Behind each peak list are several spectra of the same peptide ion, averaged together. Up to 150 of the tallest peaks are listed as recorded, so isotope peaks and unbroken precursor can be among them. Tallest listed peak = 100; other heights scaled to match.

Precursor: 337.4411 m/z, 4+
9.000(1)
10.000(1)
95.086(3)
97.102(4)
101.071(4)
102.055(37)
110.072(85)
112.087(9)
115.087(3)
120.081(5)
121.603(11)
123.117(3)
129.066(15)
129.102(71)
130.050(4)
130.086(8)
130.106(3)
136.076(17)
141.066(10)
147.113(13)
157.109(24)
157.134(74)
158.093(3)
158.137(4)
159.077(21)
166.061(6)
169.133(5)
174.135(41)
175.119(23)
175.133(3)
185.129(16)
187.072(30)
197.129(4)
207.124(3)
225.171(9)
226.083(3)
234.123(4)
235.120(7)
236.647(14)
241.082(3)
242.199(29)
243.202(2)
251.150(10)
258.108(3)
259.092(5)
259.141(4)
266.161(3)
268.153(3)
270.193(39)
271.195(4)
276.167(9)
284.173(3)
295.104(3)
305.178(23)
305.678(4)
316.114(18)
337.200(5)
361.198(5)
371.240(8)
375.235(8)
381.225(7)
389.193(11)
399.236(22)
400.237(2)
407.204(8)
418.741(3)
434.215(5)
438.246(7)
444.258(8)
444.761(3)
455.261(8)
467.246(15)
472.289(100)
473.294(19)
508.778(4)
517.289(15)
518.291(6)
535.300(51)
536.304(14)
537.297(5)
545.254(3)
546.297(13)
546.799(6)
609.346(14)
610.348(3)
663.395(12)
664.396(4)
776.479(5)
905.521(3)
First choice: ALAGEEIKPGPHK
Assignment confidence: 99%
Modified residues: none; Formula: C60H99N17O18; Monoisotopic mass: 1345.7354 Da; Matched intensity: 43%; Bond coverage: 10 of 12
Peaks accounted for:
| m/z | ion |
|---|---|
| 147.113 | y1 |
| 284.173 | y2 |
| 381.225 | y3 |
| 438.246 | y4 |
| 535.300 | y5 |
| 268.153 | y5 2+ |
| 663.395 | y6 |
| 776.479 | y7 |
| 905.521 | y8 |
| 546.297 | y10 2+ |
| 185.129 | b2 |
| 455.261 | b9 2+ |
| 129.102 | y1-H2O |
| 130.086 | y1-NH3 |
| 266.161 | y2-H2O |
| 444.258 | y8-H2O 2+ |
| 508.778 | y9-H2O 2+ |
| 537.297 | y10-H2O 2+ |
| 157.134 | a2 |
| 258.108 | internal AGE |
| 316.114 | internal GEE |
| 389.193 | internal PGPH |
| 102.055 | Imm-E |
| 110.072 | Imm-H |
| 130.106 | y1-H2O isotope |
| 158.137 | a2 isotope |
| 444.761 | y8-H2O 2+ isotope |
| 536.304 | y5 isotope |
| 546.799 | y10 2+ isotope |
| 664.396 | y6 isotope |

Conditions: The sample analysed here came from Escherichia coli. The technique used to fragment the peptides was HCD.